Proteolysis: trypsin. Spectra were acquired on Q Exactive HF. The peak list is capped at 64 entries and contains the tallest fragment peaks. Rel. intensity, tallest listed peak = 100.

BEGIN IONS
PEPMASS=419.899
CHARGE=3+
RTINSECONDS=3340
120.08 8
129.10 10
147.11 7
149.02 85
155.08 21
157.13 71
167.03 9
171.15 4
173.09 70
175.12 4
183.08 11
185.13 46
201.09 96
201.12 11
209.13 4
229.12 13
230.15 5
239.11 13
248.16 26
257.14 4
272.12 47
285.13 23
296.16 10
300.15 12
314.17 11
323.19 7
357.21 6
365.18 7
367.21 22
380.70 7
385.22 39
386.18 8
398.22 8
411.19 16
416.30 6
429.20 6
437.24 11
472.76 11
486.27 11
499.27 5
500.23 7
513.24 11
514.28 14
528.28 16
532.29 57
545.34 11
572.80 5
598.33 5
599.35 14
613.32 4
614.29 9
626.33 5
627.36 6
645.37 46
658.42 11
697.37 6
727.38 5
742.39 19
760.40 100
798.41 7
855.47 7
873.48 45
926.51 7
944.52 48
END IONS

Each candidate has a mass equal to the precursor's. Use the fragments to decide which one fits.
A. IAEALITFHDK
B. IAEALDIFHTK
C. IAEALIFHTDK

Choice B, IAEALDIFHTK.

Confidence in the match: 0.99
Annotated peaks:
- y6, 760.40
- int(AE), 201.09
- a2, 157.13
- int(AE-28), 173.09
- y4, 532.29
- y8, 944.52
- int(AEA), 272.12
- b2, 185.13
- y5, 645.37
- y3, 385.22
- y2, 248.16
- int(FH), 285.13
- y3-18, 367.21
- y6-18, 742.39
- y9-18^2+, 528.28
- y4-18, 514.28
- int(LD), 229.12
- int(HT), 239.11
- int(ALD), 300.15
- int(LD-28), 201.12
- y8^2+, 472.76
- y7^2+, 437.24
- int(DIFH), 513.24
- int(AE-18), 183.08
- b3, 314.17
- b3-18, 296.16
- y1-18, 129.10
- Imm-F, 120.08
- int(IFH), 398.22
- int(FHT), 386.18
- y6^2+, 380.70
- y8-18, 926.51
- y5^2+, 323.19
- y1, 147.11
- y5-18, 627.36
- int(EALD), 429.20
- y10^2+, 572.80
- y2-18, 230.15
- int(IFHT), 499.27
- b6, 613.32
- int(FH-28), 257.14